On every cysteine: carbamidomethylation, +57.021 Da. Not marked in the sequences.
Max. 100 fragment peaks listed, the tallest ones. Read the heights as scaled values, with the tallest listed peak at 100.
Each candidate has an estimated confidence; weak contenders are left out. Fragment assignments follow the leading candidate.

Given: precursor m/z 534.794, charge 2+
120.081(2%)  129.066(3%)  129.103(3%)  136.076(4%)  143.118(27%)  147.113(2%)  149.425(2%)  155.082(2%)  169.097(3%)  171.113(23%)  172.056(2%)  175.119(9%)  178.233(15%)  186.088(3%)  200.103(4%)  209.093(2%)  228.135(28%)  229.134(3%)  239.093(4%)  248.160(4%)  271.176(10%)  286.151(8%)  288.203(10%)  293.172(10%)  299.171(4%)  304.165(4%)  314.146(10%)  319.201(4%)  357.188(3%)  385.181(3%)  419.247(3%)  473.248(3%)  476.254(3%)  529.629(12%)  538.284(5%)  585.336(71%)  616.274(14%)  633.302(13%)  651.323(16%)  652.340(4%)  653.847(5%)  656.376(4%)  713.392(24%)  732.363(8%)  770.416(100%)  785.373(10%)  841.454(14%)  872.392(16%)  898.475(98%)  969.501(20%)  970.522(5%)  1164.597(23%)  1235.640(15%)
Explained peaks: int. AG = 129.066, a2 = 143.118, int. AP = 169.097, b2 = 171.113, y1 = 175.119, int. GAG = 186.088, int. AGA = 200.103, b3 = 228.135, y2-NH3 = 271.176, y2 = 288.203, b4 = 299.171, y11-H2O++ = 476.254, y5 = 585.336, b9 = 652.340, y6 = 656.376, y7 = 713.392, y8 = 770.416, y9 = 841.454, y10 = 898.475
Sequence: VAGAGGAPAELR
Certainty: confident, 99%
Not ruled out: none close
Mods: none
Formula: C45H77N15O15
Theoretical neutral mass: 1067.5724 Da
Matched intensity: 63%
Backbone bonds with an ion: 9 of 11
From protein: Hemolin (LOC113504177, A0A7E5WPS0)
Position in protein: 713-724
Organism: Trichoplusia ni
Residues the ladder does not order: V1-A2, P8-A9

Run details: Organisms in this study: Spodoptera frugiperda and Trichoplusia ni. Cleaved with trypsin. Processing: isotope clusters collapsed and converted to charge 1; other peaks left as measured.